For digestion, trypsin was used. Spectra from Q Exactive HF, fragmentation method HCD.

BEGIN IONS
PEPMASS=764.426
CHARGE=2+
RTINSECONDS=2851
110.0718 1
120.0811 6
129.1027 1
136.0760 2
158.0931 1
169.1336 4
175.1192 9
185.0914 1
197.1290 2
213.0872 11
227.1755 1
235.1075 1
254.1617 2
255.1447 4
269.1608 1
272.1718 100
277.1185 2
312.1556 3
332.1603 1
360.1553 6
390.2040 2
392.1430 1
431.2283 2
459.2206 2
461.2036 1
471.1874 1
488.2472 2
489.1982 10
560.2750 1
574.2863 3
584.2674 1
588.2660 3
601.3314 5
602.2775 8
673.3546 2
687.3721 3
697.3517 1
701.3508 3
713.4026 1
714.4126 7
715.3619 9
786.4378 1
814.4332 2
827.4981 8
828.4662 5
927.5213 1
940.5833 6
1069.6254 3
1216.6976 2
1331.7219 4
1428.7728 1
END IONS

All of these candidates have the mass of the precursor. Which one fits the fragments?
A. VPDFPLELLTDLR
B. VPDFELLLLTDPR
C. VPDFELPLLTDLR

B; VPDFELLLLTDPR. In terms of matched b and y ions, the counts are 8 for A, 18 for B and 12 for C.

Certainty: confident, 99%
Labelled peaks:
- 120.0811: imm. F
- 158.0931: y1-NH3
- 169.1336: a2
- 175.1192: y1
- 185.0914: int PD-CO
- 197.1290: b2
- 213.0872: int PD
- 227.1755: int LL
- 254.1617: y2-H2O
- 255.1447: y2-NH3
- 272.1718: y2
- 277.1185: int FE
- 312.1556: b3
- 360.1553: int PDF
- 390.2040: int FEL
- 392.1430: int DFE
- 431.2283: a4
- 459.2206: b4
- 488.2472: y4
- 489.1982: int PDFE
- 560.2750: a5
- 588.2660: b5
- 601.3314: y5
- 673.3546: a6
- 701.3508: b6
- 714.4126: y6
- 715.3619: int PDFELL
- 786.4378: a7
- 814.4332: b7
- 827.4981: y7
- 927.5213: b8
- 940.5833: y8
- 1069.6254: y9
- 1216.6976: y10
- 1331.7219: y11
- 1428.7728: y12